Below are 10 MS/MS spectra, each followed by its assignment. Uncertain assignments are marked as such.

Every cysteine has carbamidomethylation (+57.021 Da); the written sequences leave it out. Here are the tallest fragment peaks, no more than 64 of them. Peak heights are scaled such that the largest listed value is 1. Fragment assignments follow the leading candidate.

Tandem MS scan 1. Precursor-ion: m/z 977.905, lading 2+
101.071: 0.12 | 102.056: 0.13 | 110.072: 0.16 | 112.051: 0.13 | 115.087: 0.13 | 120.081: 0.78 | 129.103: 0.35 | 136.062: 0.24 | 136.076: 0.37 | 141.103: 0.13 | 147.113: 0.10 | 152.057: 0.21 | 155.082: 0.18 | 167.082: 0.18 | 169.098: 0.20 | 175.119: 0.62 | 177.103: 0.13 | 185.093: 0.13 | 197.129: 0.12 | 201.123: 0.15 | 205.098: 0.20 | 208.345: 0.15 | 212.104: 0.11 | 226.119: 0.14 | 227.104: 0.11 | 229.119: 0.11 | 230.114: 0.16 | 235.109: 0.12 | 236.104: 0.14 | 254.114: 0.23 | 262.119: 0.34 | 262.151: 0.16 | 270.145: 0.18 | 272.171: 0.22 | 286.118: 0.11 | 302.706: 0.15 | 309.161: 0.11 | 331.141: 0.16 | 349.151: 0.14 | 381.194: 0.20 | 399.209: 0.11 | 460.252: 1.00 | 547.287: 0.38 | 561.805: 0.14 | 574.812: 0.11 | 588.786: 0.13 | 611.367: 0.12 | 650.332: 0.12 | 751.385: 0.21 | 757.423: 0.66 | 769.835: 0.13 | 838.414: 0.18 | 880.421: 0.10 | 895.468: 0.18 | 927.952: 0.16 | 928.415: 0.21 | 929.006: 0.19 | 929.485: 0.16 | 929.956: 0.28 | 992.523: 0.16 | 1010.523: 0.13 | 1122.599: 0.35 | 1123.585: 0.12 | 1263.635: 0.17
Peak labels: no ion series assigned
Peptide call: unassigned
Neutral mass: 1953.795 Da

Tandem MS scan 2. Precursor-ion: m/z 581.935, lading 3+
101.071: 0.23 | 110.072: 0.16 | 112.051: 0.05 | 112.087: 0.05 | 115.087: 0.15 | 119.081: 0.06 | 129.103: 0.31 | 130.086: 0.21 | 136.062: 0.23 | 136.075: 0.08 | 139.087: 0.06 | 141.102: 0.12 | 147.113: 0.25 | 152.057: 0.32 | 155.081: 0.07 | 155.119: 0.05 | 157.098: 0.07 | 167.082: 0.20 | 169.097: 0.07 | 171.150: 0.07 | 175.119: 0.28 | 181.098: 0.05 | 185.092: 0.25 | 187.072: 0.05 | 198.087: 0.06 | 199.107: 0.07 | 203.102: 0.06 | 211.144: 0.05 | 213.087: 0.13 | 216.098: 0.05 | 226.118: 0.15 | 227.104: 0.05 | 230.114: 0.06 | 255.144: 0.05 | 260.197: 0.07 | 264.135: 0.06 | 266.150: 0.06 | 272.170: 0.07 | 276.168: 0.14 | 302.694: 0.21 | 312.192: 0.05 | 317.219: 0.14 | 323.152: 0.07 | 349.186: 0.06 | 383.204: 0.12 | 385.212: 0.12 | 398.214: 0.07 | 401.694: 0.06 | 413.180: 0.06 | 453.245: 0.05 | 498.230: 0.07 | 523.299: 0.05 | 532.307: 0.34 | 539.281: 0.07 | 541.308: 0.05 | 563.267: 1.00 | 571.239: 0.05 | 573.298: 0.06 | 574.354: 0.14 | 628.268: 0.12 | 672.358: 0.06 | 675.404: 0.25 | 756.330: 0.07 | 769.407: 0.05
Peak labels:
147.113  y1 +K
260.197  y2 +L
317.219  y3 +G
574.354  y6 +GSL
675.404  y7 +T
129.103  y1-18
130.086  y1-17
213.087  b2-18
628.268  b6-98
756.330  b7-98
203.102  a2
101.071  imm Q
112.087  imm R-17
Peptide call: TERDS(ph)GQSQTGSLGLK
Estimated probability: 50%
Other contenders: T(ph)ERDSGQSQTGSLGLK (45%)
The peaks do not settle the modification site.
Neutral mass: 1742.783 Da

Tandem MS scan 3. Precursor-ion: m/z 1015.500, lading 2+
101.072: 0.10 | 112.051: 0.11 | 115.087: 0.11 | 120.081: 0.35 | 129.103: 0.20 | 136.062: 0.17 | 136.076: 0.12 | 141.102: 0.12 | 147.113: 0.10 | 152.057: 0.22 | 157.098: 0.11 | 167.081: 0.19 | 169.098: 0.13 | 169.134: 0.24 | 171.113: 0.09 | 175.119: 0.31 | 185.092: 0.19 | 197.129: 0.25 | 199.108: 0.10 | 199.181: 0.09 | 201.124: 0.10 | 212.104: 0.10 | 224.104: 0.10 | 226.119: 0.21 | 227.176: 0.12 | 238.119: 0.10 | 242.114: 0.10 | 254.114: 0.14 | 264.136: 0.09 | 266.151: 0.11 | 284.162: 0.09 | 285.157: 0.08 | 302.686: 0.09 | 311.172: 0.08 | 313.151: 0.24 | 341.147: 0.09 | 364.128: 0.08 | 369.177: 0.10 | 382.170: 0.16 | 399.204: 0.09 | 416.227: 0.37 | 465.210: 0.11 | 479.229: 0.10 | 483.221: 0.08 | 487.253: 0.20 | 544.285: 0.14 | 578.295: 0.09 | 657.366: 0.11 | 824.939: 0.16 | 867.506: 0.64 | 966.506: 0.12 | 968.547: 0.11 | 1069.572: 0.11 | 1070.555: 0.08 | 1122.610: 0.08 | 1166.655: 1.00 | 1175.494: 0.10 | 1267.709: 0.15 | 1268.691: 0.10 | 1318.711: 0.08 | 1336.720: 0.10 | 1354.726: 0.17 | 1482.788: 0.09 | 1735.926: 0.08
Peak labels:
175.119  y1 +R
416.227  y4 +GPS
544.285  y5 +Q
657.366  y6 +L
867.506  y8 +PL
968.547  y9 +T
1166.655  y11 +PT
1267.709  y12 +T
1354.726  y13 +S
1482.788  y15 +GA
197.129  b2 +VP
364.128  b3 +S(ph)
399.204  y4-17
1336.720  y13-18
824.939  y17-18(2+)
1735.926  y18-98
266.151  b3-98
578.295  b7-98
169.134  a2
966.506  precursor-98(2+)
157.098  internal PS-28
167.081  internal PS-18
171.113  internal TP-28
185.092  internal PS
199.108  internal TP
199.181  internal LL-28
224.104  internal PSG-18
227.176  internal LL
242.114  internal PSG
313.151  internal PSGA
101.072  imm Q
Peptide call: VPS(ph)PSGASTPTTPLLQGPSR
Estimated probability: 50%
Other contenders: VPSPS(ph)GASTPTTPLLQGPSR (50%)
The peaks do not settle the modification site.
Neutral mass: 2028.985 Da

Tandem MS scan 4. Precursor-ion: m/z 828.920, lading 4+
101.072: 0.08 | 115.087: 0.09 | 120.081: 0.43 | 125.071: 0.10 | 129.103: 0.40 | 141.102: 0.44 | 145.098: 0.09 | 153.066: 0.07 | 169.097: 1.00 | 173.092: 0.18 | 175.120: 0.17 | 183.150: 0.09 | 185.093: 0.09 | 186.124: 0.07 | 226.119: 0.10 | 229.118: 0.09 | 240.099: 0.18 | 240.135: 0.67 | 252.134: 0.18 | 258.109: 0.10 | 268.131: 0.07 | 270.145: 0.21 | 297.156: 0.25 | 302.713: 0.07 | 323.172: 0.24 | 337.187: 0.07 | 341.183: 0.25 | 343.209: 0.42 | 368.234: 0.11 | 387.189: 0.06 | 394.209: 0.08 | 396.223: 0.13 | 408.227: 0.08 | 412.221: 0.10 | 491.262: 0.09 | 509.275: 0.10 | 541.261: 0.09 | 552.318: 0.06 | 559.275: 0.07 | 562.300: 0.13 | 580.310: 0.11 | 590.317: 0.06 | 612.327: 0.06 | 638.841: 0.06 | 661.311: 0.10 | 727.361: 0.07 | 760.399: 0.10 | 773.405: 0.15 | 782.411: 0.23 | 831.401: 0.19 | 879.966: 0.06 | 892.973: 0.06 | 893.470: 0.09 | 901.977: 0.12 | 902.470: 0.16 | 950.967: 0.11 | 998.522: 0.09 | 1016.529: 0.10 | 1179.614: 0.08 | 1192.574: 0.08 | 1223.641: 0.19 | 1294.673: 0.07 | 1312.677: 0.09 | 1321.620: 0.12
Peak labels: no ion series assigned
Peptide call: not identified
Neutral mass: 3311.651 Da

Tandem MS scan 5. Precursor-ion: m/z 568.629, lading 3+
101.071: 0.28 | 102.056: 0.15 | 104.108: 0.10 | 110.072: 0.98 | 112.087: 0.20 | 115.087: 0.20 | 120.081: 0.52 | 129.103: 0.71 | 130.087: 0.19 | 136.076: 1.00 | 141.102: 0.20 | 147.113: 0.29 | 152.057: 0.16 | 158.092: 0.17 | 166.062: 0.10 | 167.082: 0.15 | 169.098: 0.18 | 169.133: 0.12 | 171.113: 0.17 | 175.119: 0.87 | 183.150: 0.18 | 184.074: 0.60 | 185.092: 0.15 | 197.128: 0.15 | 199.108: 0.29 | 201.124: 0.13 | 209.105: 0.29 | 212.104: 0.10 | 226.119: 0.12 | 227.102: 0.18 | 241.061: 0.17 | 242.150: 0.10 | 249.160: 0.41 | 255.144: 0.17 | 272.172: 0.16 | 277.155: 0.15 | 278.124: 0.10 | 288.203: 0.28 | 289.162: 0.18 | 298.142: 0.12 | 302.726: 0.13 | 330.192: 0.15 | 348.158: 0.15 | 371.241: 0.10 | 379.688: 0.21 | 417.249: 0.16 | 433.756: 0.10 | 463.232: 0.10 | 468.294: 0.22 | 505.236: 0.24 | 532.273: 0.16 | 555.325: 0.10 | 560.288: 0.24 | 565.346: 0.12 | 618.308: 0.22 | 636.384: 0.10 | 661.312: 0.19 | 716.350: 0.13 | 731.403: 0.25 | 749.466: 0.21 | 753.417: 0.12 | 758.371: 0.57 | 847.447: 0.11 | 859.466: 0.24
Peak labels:
175.119  y1 +R
288.203  y2 +L
417.249  y3 +E
532.273  y4 +D
661.312  y5 +E
758.371  y6 +P
379.688  y6(2+)
847.447  b7
158.092  y1-17
169.098  b2-98
636.384  b6-98
716.350  b6-18
749.466  b7-98
468.294  internal RPLT
102.056  imm E
112.087  imm R-17
Peptide call: S(ph)VRPLTLVPEDELR
Estimated probability: 85%
Other contenders: SVRPLT(ph)LVPEDELR (10%)
The peaks do not settle the modification site.
Mods: phosphorylation on S1 | Neutral mass: 1702.865 Da

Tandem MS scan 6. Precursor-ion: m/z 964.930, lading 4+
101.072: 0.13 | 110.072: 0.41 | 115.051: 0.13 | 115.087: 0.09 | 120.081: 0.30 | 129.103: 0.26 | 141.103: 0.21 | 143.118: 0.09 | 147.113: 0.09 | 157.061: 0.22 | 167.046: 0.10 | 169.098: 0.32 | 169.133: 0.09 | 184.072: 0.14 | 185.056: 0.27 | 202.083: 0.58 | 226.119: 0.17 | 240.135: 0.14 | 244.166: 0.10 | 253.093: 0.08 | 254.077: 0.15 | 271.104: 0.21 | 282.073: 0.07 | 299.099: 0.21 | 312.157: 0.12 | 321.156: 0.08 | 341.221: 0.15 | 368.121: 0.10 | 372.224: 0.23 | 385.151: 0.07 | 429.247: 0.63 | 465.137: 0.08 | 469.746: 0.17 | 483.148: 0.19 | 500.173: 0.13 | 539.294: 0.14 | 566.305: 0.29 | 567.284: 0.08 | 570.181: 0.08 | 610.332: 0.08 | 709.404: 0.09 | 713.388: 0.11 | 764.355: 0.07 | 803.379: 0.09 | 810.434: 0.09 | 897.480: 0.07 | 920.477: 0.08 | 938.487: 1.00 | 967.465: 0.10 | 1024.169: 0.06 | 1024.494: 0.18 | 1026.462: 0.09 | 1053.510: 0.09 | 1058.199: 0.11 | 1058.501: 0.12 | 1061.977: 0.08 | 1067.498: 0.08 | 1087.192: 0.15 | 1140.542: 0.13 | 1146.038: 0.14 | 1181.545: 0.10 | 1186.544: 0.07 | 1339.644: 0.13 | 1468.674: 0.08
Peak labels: no ion series assigned
Peptide call: unknown
Neutral mass: 3855.691 Da

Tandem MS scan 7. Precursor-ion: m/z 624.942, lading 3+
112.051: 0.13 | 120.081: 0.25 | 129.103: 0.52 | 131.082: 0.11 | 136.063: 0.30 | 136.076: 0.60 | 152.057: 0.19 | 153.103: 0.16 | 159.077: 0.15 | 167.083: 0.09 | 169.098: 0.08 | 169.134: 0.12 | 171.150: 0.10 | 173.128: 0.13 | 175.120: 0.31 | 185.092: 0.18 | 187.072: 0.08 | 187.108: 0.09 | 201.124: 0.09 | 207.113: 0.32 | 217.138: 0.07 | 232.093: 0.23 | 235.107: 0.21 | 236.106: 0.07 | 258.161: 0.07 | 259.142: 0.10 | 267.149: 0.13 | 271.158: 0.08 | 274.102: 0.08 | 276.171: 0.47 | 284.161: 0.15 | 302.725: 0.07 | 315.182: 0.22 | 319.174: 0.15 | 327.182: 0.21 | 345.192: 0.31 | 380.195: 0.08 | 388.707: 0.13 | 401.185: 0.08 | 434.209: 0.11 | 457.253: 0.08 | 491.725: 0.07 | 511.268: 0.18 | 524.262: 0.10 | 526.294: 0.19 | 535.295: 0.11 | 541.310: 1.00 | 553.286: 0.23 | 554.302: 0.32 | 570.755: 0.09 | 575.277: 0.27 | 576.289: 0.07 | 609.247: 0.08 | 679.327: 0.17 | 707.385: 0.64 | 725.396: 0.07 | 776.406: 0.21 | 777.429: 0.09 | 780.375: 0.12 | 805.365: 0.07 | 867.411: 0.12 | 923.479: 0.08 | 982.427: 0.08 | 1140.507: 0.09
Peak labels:
175.120  y1 +R
319.174  y3 +GS
553.286  y5 +PH
235.107  b2 +YA
535.295  y5-18
679.327  y7-98
780.375  y8-98
867.411  y9-98
434.209  y9-98(2+)
982.427  y10-98
491.725  y10-98(2+)
1140.507  y12-98
570.755  y12-98(2+)
207.113  a2
274.102  internal SAD
136.076  imm Y
Peptide call: YATTVVSADSTGS(ph)PHGSR
Estimated probability: 98%
Mods: phosphorylation on S13 | Neutral mass: 1871.804 Da

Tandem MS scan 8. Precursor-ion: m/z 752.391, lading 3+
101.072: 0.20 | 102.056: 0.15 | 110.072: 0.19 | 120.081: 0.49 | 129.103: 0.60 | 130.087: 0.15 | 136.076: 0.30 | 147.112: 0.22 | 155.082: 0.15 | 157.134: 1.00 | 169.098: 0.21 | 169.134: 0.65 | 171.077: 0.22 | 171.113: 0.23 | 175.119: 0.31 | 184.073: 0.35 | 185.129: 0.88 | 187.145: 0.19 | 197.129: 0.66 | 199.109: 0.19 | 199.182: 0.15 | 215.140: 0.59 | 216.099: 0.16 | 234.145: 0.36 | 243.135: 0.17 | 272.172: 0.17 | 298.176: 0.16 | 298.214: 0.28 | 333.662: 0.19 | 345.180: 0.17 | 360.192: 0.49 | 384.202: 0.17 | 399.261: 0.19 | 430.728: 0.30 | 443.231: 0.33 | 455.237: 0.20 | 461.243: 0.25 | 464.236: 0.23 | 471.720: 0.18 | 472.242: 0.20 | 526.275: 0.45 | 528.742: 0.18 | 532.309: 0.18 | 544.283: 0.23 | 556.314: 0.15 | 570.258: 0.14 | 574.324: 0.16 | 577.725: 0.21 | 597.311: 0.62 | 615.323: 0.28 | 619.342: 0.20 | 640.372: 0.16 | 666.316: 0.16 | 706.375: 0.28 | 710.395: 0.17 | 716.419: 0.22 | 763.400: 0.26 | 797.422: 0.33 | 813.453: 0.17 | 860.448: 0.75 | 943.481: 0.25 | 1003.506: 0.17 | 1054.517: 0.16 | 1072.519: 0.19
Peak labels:
147.112  y1 +K
234.145  y2 +S
532.309  y5 +GLQ
619.342  y6 +S
706.375  y7 +S
763.400  y8 +G
860.448  y9 +P
430.728  y9(2+)
185.129  b2 +AL
298.214  b3 +I
399.261  b4 +T
129.103  y1-18
130.087  y1-17
345.180  y3-17
943.481  y10-98
472.242  y10-98(2+)
1072.519  y11-98
157.134  a2
298.176  internal TPV
360.192  internal PVY
461.243  internal TPVY
574.324  internal PVYTL
101.072  imm Q
102.056  imm E
136.076  imm Y
Peptide call: ALITPVYTLLET(ph)PGSSGLQSK
Estimated probability: 95%
Mods: phosphorylation on T12 | Neutral mass: 2254.151 Da

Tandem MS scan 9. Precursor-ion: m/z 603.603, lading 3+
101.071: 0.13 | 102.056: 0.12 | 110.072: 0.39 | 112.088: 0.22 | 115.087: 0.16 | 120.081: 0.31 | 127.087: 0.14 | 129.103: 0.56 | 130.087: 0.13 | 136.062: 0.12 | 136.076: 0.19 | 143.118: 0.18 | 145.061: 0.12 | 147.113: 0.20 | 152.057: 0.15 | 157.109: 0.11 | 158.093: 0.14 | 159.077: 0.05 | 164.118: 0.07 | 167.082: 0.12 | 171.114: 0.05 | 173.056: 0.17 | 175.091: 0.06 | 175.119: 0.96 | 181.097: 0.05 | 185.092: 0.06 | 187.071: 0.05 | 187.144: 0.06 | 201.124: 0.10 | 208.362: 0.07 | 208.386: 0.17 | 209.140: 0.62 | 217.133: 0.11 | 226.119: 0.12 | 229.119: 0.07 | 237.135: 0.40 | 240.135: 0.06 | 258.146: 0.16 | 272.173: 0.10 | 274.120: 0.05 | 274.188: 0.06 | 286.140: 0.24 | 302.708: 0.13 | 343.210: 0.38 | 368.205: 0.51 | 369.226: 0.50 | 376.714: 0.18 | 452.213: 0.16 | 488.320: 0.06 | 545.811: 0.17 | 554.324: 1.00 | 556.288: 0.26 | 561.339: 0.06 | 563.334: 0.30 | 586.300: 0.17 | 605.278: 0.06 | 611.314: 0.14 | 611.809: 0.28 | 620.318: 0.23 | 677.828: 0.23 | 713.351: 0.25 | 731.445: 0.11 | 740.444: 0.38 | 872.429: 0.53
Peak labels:
175.119  y1 +R
272.173  y2 +P
369.226  y3 +P
605.278  y10(2+)
173.056  b2 +DG
286.140  b3 +L
157.109  y1-18
158.093  y1-17
376.714  y7-98(2+)
556.288  y10-98(2+)
620.318  y11-98(2+)
677.828  y12-98(2+)
713.351  y13-98(2+)
145.061  a2
258.146  a3
101.071  imm Q
112.088  imm R-17
120.081  imm F
Peptide call: DGLADQPFDASRS(ph)PPR
Estimated probability: 80%
Other contenders: DGLADQPFDAS(ph)RSPPR (15%)
The peaks do not settle the modification site.
Neutral mass: 1807.787 Da

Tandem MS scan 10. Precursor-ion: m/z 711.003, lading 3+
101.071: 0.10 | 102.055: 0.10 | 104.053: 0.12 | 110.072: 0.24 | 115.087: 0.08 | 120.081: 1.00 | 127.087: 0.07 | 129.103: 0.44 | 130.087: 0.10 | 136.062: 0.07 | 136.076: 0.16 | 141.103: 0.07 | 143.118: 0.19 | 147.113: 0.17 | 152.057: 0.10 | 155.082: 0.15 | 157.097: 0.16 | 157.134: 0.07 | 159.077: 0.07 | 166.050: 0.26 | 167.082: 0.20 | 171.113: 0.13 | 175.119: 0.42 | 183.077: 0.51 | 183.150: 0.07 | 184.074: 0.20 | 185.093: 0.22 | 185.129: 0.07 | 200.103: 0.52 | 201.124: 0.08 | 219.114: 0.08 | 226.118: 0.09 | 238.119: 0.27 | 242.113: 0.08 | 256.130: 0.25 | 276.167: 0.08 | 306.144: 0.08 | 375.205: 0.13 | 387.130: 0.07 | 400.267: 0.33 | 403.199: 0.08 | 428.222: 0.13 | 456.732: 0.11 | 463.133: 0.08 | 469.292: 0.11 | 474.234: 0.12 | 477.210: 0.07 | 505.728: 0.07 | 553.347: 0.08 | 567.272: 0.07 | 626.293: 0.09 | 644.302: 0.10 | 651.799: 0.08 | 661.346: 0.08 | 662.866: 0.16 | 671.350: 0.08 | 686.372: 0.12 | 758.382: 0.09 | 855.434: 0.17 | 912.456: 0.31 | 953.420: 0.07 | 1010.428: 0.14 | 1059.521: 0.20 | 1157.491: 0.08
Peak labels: no ion series assigned
Peptide call: no peptide assigned
Neutral mass: 2129.987 Da

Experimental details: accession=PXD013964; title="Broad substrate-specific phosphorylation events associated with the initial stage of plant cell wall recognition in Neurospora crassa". Taxon: Neurospora crassa. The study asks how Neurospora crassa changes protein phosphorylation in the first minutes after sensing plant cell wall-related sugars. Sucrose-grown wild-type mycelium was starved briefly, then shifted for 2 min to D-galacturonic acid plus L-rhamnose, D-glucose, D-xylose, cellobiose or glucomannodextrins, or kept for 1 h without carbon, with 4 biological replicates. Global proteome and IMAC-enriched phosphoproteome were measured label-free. Tandem mass spectra were obtained on Q Exactive.